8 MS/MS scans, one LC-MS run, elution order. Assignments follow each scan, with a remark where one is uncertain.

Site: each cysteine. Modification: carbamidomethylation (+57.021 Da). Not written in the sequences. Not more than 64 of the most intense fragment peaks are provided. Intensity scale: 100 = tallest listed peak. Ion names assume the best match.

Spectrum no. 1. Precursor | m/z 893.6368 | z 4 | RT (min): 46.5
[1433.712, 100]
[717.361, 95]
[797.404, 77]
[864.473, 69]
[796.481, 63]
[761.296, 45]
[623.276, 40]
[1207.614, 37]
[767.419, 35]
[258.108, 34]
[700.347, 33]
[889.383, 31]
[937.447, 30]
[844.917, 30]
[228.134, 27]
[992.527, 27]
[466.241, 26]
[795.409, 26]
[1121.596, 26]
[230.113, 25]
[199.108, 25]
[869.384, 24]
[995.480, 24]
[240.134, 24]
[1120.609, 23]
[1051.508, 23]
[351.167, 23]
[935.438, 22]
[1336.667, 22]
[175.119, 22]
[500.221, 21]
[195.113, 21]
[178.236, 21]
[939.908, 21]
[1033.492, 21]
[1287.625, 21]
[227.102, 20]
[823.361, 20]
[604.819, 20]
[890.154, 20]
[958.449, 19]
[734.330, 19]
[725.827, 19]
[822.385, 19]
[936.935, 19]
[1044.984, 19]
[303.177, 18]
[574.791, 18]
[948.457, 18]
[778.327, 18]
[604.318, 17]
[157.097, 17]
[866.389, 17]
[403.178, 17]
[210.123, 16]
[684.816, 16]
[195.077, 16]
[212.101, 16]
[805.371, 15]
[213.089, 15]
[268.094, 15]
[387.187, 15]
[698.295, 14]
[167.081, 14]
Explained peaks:
175.119  y1 +R
303.177  y2 +Q
466.241  y3 +Y
700.347  y5 +PH
797.404  y6 +P
623.276  y10^2+
403.178  b3 +RMD
761.296  b6 +NED
889.383  b7 +K
939.908  b16^2+
1044.984  b18^2+ +PL
500.221  b8-H2O^2+
Possible identities: {"RMDNEDKQETQSPTMSPLAS(ph)PPSS(ph)PPHYQR": "60%", "RMDNEDKQETQSPTMSPLAS(ph)PPS(ph)SPPHYQR": "10%", "RMDNEDKQETQS(ph)PTMSPLASPPSS(ph)PPHYQR": "5%", "other": "25%"}
Same sequence; the site is what is uncertain.
Measured neutral mass: 3570.518 Da

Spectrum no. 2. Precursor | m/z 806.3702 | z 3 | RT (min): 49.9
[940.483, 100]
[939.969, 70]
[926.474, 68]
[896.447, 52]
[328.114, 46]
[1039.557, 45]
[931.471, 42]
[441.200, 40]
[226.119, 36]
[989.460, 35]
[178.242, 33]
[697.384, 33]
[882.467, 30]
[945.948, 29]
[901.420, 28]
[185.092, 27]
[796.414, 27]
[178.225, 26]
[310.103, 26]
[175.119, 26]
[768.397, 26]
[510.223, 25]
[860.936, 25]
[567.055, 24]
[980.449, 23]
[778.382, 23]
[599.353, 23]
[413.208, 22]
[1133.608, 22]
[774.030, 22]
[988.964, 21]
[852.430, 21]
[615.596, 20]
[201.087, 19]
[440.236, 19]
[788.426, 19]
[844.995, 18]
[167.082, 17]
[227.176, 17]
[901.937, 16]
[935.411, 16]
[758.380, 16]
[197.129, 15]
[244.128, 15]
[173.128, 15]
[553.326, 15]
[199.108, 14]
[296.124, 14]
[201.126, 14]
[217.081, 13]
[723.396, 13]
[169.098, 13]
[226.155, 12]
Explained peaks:
175.119  y1 +R
440.236  y3 +HQ
553.326  y4 +L
768.397  y6 +SQ
926.474  y8 +GT
1039.557  y9 +L
697.384  y12^2+ +PEK
988.964  y17^2+
328.114  b3 +(pyro)-QSE
441.200  b4 +L
852.430  y7-NH3
796.414  y14-H3PO4^2+
860.936  y15-H3PO4^2+
901.420  y15-NH3^2+
896.447  y16-H3PO4^2+
939.969  y17-H3PO4^2+
310.103  b3-H2O
510.223  b5-H2O
980.449  b18-H2O^2+
173.128  LS-CO internal
201.087  AE internal
201.126  LS internal
217.081  SE internal
989.460  y17^2+ isotope
Possible identities: {"(pyro)-QSELSAEES(ph)PEKLGTSQLHQR": "99%"}
Measured neutral mass: 2416.089 Da

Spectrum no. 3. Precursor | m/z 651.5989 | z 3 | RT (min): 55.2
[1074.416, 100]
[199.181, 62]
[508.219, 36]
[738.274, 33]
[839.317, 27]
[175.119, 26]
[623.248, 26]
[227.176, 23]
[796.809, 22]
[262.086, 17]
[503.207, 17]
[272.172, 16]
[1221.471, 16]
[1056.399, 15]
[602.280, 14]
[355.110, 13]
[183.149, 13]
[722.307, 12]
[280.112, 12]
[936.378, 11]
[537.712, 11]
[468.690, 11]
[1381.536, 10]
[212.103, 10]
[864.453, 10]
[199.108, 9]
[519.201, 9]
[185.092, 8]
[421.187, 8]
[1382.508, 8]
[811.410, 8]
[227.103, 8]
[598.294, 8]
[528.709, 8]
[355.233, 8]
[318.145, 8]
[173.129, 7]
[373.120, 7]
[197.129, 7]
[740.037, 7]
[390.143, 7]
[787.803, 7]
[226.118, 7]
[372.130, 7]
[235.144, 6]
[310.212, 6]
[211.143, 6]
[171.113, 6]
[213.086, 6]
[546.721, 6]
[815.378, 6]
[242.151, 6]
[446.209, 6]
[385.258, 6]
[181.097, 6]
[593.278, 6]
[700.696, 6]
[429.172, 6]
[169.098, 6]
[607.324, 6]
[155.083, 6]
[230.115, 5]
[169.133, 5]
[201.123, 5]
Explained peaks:
175.119  y1 +R
421.187  y3 +MD
508.219  y4 +S
623.248  y5 +D
738.274  y6 +D
839.317  y7 +T
936.378  y8 +P
468.690  y8^2+
227.176  b2 +LL
355.233  b3 +Q
503.207  y9-H3PO4^2+
546.721  y10-H3PO4^2+
199.181  a2
390.143  QTC internal
Possible identities: {"LLQTCFSS(ph)PTDDSMDR": "90%", "LLQTCFS(ph)SPTDDSMDR": "5%"}
Same sequence; the site is what is uncertain.
Measured neutral mass: 1951.775 Da

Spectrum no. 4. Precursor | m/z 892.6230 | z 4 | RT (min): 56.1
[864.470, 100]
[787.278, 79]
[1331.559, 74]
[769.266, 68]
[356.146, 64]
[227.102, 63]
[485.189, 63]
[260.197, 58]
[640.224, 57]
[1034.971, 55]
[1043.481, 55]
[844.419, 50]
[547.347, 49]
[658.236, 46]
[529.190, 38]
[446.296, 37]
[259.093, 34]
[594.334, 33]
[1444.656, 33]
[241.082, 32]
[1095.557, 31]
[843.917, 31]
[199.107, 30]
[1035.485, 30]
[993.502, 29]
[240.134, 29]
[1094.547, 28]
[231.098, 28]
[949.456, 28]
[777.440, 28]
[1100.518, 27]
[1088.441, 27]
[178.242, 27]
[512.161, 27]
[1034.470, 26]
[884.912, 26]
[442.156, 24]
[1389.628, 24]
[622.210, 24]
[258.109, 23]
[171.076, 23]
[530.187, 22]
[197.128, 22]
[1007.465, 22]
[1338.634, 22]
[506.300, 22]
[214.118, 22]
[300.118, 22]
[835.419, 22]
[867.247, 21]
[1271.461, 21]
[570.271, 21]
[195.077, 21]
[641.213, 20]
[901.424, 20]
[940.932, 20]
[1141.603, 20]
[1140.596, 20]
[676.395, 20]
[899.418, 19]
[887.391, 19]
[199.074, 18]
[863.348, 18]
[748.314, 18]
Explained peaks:
260.197  y2 +LK
446.296  y4 +SV
547.347  y5 +T
676.395  y6 +E
777.440  y7 +T
864.470  y8 +S
993.502  y9 +E
1094.547  y10 +T
1338.634  y12 +DE
949.456  y17^2+
1043.481  y19^2+ +GM
940.932  y17-NH3^2+
1034.470  y19-H2O^2+
1034.971  y19-NH3^2+
199.074  b2-H3PO4
658.236  b6-H3PO4
787.278  b7-H3PO4
867.247  b7-H2O
1271.461  b11-H3PO4
356.146  EPE internal
485.189  EPEE internal
1095.557  y10 isotope
Possible identities: {"ES(ph)ESDQEPEEEIGMTSEKNDETESTETSVLK": "50%", "ESES(ph)DQEPEEEIGMTSEKNDETESTETSVLK": "50%"}
Same sequence; the site is what is uncertain.
Measured neutral mass: 3566.463 Da

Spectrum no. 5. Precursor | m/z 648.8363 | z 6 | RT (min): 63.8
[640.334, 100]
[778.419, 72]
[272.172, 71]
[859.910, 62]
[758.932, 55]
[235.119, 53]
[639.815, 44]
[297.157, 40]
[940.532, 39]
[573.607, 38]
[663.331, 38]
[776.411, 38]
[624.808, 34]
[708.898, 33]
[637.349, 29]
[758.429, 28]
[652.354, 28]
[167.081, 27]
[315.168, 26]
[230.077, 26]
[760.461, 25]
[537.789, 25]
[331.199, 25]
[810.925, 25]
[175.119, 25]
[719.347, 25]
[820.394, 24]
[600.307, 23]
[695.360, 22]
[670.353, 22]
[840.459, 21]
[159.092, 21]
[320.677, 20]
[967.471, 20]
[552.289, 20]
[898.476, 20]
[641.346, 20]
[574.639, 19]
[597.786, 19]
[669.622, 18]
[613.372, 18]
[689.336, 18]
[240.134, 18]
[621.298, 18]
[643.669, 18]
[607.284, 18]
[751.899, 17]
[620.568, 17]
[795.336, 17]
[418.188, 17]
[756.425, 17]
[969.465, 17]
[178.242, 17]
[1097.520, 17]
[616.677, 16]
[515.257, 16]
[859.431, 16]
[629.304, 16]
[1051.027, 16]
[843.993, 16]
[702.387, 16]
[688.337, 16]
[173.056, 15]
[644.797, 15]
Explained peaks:
175.119  y1 +R
320.677  y6^2+
840.459  y8 +SL
537.789  y10^2+ +PH
778.419  y15^2+
173.056  b2 +GD
230.077  b3 +G
629.304  b13^2+
Possible identities: {"GDGLVAPRPGS(ph)VAHPPHVIPNSPPSTPVPHSLPPSPSR": "55%", "GDGLVAPRPGSVAHPPHVIPNS(ph)PPSTPVPHSLPPSPSR": "5%", "other": "40%"}
Same sequence; the site is what is uncertain.
Measured neutral mass: 3886.974 Da

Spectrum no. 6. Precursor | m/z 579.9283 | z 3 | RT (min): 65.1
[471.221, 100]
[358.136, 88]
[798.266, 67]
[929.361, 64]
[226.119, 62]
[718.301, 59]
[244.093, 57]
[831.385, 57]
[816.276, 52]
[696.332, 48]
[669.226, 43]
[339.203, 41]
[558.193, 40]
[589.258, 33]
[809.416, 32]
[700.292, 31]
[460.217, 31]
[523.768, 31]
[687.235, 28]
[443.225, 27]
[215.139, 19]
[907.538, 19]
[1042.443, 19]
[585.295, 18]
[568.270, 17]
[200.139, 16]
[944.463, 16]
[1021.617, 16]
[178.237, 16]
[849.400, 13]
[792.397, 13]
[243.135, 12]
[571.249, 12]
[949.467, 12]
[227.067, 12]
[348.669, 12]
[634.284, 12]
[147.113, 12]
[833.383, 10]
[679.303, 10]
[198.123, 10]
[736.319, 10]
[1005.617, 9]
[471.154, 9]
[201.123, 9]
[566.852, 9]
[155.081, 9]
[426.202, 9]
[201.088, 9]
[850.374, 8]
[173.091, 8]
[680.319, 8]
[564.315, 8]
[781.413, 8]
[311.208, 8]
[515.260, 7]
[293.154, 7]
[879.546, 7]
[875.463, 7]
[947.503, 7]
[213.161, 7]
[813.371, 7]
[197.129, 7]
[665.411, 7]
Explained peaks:
558.193  y4
687.235  y5 +E
816.276  y6 +E
929.361  y7 +L
1042.443  y8 +I
634.284  y10^2+ +PQ
244.093  b2 +DQ
358.136  b3 +N
471.221  b4 +L
568.270  b5 +P
696.332  b6 +Q
809.416  b7 +I
460.217  y4-H3PO4
589.258  y5-H3PO4
669.226  y5-H2O
718.301  y6-H3PO4
798.266  y6-H2O
831.385  y7-H3PO4
944.463  y8-H3PO4
585.295  y10-H3PO4^2+
227.067  b2-NH3
679.303  b6-NH3
792.397  b7-NH3
443.225  a4
198.123  PQ-CO internal
215.139  LE-CO internal
226.119  PQ internal
243.135  LE internal
339.203  LPQ internal
Possible identities: {"DQNLPQILEESRS(ph)E": "85%", "DQNLPQILEES(ph)RSE": "10%"}
Same sequence; the site is what is uncertain.
Measured neutral mass: 1736.763 Da

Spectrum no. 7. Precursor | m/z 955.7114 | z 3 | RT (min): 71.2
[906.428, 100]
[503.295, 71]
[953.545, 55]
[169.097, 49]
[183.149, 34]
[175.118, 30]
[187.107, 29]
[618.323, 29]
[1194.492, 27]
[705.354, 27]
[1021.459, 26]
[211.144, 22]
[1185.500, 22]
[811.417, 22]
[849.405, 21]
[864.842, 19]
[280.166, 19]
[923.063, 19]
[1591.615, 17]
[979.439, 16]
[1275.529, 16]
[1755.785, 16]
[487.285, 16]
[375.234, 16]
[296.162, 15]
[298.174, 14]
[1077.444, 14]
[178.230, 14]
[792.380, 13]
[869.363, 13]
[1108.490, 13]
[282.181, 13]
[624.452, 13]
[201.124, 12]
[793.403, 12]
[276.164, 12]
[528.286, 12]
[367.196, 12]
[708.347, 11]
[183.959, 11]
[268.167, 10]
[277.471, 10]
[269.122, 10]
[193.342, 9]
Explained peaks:
175.118  y1 +R
276.164  y2 +T
375.234  y3 +V
503.295  y5 +GA
618.323  y6 +D
705.354  y7 +S
792.380  y8 +S
849.405  y9 +G
906.428  y10 +G
1108.490  y12 +SD
169.097  b2 +AP
282.181  b3 +L
1021.459  b9
923.063  precursor-H3PO4^3+
183.149  PL-CO internal
201.124  LS internal
211.144  PL internal
280.166  PLS-H2O internal
298.174  PLS internal
Possible identities: {"APLSFT(ph)NPLHS(ph)DDSDSDGGSSDGAVTR": "25%", "APLSFT(ph)NPLHSDDS(ph)DSDGGSSDGAVTR": "20%", "APLS(ph)FTNPLHS(ph)DDSDSDGGSSDGAVTR": "15%", "APLS(ph)FTNPLHSDDS(ph)DSDGGSSDGAVTR": "10%", "other": "30%"}
Same sequence; the site is what is uncertain.
Measured neutral mass: 2864.112 Da

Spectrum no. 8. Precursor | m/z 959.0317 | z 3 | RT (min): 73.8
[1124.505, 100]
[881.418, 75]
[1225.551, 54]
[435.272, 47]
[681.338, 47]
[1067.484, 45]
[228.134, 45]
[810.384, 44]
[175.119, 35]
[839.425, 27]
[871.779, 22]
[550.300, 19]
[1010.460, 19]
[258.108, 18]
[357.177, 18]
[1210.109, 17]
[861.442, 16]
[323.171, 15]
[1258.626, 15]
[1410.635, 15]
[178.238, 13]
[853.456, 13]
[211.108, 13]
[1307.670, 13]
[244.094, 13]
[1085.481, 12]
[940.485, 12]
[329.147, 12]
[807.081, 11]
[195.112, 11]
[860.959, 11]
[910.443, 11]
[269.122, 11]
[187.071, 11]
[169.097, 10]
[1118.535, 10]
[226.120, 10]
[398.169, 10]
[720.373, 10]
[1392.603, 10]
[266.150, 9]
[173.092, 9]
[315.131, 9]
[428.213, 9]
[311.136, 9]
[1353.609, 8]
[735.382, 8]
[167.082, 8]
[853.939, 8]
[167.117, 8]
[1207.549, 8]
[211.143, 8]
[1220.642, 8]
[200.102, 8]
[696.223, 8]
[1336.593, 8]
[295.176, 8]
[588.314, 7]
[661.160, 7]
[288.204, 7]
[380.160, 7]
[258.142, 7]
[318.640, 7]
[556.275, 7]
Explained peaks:
175.119  y1 +R
288.204  y2 +L
435.272  y3 +F
550.300  y4 +D
681.338  y5 +M
810.384  y6 +E
881.418  y7 +A
1010.460  y8 +E
1067.484  y9 +G
1124.505  y10 +G
1225.551  y11 +T
1353.609  y13 +GA
1410.635  y14 +G
228.134  b2 +VQ
357.177  b3 +E
428.213  b4 +A
556.275  b5 +Q
1207.549  y11-H2O
1336.593  y13-NH3
211.108  b2-NH3
173.092  AT internal
187.071  EG internal
200.102  AQ internal
244.094  QD internal
258.108  QE internal
311.136  QEA-H2O internal
315.131  AQD internal
329.147  QEA internal
Possible identities: {"VQEAQDS(ph)DS(ph)DTEGGATGGEAEMDFLR": "50%", "VQEAQDS(ph)DSDT(ph)EGGATGGEAEMDFLR": "25%", "VQEAQDSDS(ph)DT(ph)EGGATGGEAEMDFLR": "20%"}
Same sequence; the site is what is uncertain.
Measured neutral mass: 2874.073 Da

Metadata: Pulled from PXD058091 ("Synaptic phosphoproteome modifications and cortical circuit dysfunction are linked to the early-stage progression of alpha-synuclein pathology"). Taxon: Mus musculus. The sample: strain: C57; material: sensorimotor cortex homogenate; treatment: monomeric alpha-synuclein (control); time: 3 months post-injection; extract: phosphopeptide enrichment (PolyMAC). Protease for the digest: trypsin. Measured on Orbitrap Fusion Lumos (HCD).